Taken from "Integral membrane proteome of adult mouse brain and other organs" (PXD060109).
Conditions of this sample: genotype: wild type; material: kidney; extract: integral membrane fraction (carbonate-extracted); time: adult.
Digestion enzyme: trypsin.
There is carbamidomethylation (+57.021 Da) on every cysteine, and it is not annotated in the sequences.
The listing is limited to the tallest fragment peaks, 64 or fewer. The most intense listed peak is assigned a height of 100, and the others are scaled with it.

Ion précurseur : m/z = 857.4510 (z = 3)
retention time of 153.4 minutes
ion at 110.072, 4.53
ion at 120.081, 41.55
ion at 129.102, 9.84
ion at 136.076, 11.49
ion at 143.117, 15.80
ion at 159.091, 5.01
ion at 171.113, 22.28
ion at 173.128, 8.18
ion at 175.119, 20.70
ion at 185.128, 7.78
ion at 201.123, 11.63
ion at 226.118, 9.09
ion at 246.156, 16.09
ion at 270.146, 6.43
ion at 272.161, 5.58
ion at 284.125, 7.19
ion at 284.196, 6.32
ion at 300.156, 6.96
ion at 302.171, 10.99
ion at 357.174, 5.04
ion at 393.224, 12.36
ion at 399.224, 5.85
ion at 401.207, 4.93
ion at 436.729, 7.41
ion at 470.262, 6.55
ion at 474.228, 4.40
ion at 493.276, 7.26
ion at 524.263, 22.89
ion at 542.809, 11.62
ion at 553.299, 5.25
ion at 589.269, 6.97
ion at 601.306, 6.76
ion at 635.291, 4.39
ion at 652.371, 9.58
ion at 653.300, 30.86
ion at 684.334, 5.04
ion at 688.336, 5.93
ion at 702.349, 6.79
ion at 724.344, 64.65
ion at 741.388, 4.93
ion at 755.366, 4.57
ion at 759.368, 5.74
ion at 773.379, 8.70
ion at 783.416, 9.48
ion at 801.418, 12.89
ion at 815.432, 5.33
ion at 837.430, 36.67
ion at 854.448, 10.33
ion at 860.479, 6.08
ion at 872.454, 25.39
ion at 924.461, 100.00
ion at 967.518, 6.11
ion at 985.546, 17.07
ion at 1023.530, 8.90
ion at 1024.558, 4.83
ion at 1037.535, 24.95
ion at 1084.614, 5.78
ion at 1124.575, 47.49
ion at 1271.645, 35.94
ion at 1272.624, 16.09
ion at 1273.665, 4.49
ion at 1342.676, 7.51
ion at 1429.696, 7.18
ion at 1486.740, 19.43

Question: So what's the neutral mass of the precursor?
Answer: 2569.331 Da, the result of (m/z minus 1.00728) times 3.

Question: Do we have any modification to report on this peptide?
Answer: Negative.

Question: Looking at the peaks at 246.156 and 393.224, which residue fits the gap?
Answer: The residue mass of phenylalanine (F) is 147.068, which matches the gap of 147.068.

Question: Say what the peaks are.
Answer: 175.119 [y1], 246.156 [y2], 393.224 [y3], 524.263 [y4], 653.300 [y5], 724.344 [y6], 837.430 [y7], 924.461 [y8], 1037.535 [y9], 1124.575 [y10], 1271.645 [y11], 1342.676 [y12], 1486.740 [y14], 171.113 [b2], 284.196 [b3], 399.224 [b4], 470.262 [b5], 601.306 [b6], 688.336 [b7], 801.418 [b8], 872.454 [b9], 985.546 [b10], 1084.614 [b11], 635.291 [y5-H2O], 783.416 [b8-H2O], 854.448 [b9-H2O], 967.518 [b10-H2O], 143.117 [a2], 173.128 [internal SL-CO], 185.128 [internal AL], 201.123 [internal SL], 272.161 [internal SLA], 300.156 [internal ALD], 120.081 [imm F]

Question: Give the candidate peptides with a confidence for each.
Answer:
1) VALDAMSLALVGSAFSISLAEMFAR (99%)

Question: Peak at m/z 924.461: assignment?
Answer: m/z 924.461 corresponds to y8, i.e. the last 8 residues (SLAEMFAR), charge 1+.

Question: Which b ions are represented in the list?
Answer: b2, b3, b4, b5, b6, b7, b8, b9, b10 and b11.